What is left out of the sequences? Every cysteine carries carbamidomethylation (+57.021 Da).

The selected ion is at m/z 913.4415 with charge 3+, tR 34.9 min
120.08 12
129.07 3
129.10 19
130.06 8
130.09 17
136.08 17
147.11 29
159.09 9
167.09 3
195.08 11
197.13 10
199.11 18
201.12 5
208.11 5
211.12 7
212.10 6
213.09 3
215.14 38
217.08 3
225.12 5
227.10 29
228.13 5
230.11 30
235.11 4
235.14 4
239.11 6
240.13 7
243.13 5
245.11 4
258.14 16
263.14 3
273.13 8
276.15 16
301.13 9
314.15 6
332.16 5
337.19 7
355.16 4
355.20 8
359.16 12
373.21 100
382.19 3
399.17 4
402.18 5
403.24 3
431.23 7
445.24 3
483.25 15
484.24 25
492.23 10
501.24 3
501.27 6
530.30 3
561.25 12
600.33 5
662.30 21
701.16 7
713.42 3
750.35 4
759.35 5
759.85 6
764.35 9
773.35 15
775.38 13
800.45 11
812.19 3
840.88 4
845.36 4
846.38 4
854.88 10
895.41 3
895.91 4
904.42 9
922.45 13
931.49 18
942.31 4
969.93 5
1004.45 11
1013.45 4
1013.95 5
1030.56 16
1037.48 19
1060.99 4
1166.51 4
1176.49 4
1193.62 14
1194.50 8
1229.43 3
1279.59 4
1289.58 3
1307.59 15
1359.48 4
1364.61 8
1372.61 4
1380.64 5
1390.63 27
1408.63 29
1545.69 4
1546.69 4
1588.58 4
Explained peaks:
y3: 373.21
a2: 215.14
b11: 1408.63
y1: 147.11
PE internal: 227.10
b11-18: 1390.63
y4-17: 484.24
y1-18: 129.10
PE-28 internal: 199.11
y8: 931.49
immonium Y: 136.08
y1-17: 130.09
y9: 1030.56
y2: 276.15
y2-18: 258.14
y4-18: 483.25
b12^2: 773.35
b10: 1307.59
y10: 1193.62
y7: 800.45
b16-18^2: 1004.45
b13^2: 854.88
HY internal: 301.13
immonium W: 159.09
b14^2: 904.42
b12-18^2: 764.35
HY-28 internal: 273.13
b9: 1194.50
y3-18: 355.20
VMSL internal: 431.23
TH-28 internal: 211.12
MSL-18 internal: 314.15
TH internal: 239.11
y4: 501.27
MSL internal: 332.16
LS internal: 201.12
b2: 243.13
VQ internal: 228.13
y5: 600.33
b16^2 M+1: 1013.95
b15^2: 969.93
a11: 1380.64
b2-18: 225.12
THY internal: 402.18
b7: 845.36
a9: 1166.51
b9-18: 1176.49
b17-18^2: 1060.99
b14-18^2 M+1: 895.91
b12 M+1: 1546.69
a10: 1279.59
YV-28 internal: 235.14
QPE internal: 355.16
b12: 1545.69
b16^2: 1013.45
THYV internal: 501.24
b10-18: 1289.58
b14-18^2: 895.41
YV internal: 263.14
y6: 713.42
Top candidate: ELSDDERWYLTHYVMSLVQPEK
How sure: 0.99
Mods: none | Molecular formula: C123H184N30O39S | Monoisotopic mass: 2737.3058 Da | Mass error: -1.1 ppm | Share of listed intensity explained: 70% | Backbone bonds with an ion: 15 of 21 | Protein's organism: Kuenenia stuttgartiensis | Precursor neutral mass: 2737.303 Da | Order taken from the database: E1-L2, S3-R7, W8-Y9

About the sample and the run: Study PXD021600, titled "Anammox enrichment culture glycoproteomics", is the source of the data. The study covers Candidatus Kuenenia stuttgartensis and Candidatus Brocadia sapporoensis. Sample details: material: enrichment culture biomass. Proteolysis: trypsin. The mass spectrometer used was Q Exactive, with HCD as the fragmentation method.